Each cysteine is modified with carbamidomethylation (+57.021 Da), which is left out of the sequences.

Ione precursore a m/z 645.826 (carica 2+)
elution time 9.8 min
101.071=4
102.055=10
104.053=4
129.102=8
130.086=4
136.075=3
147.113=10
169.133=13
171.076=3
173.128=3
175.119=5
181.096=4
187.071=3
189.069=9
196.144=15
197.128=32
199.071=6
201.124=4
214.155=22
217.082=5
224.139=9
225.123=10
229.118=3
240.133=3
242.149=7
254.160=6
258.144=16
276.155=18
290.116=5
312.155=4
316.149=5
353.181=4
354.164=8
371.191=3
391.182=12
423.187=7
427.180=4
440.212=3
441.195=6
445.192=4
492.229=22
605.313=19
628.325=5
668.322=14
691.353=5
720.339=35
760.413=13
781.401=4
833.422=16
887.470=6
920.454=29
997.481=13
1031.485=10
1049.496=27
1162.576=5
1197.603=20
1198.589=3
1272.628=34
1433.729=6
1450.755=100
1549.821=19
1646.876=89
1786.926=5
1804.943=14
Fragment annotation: [(720.339, "y6"), (920.454, "y8"), (1049.496, "y9"), (214.155, "a2"), (492.229, "y4"), (605.313, "y5"), (276.155, "y2"), (258.144, "y2-H2O"), (833.422, "y7"), (668.322, "b6-H2O"), (997.481, "b9-H2O"), (391.182, "y3"), (1031.485, "y9-H2O"), (102.055, "Imm-E"), (225.123, "b2-NH3"), (147.113, "y1"), (224.139, "b2-H2O"), (129.102, "y1-H2O"), (354.164, "b3-NH3"), (242.149, "b2"), (199.071, "internal ES-H2O"), (441.195, "b4-NH3"), (316.149, "internal SLD"), (217.082, "internal ES"), (1162.576, "y10"), (353.181, "b3-H2O"), (781.401, "b7-H2O"), (130.086, "y1-NH3"), (445.192, "internal ESLD"), (201.124, "internal SL"), (101.071, "a1"), (440.212, "b4-H2O"), (173.128, "internal SL-CO"), (371.191, "b3"), (229.118, "internal LD")]
Interpretation: QLESLDLTDEK
How sure: 0.99
Chemical formula: C54H91N13O23; Bond coverage: 10 of 10; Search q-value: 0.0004; Precursor neutral mass: 1289.637 Da

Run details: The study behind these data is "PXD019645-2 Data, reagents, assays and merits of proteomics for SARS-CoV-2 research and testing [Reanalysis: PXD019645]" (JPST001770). Protease: trypsin. Instrument: Orbitrap Fusion Lumos.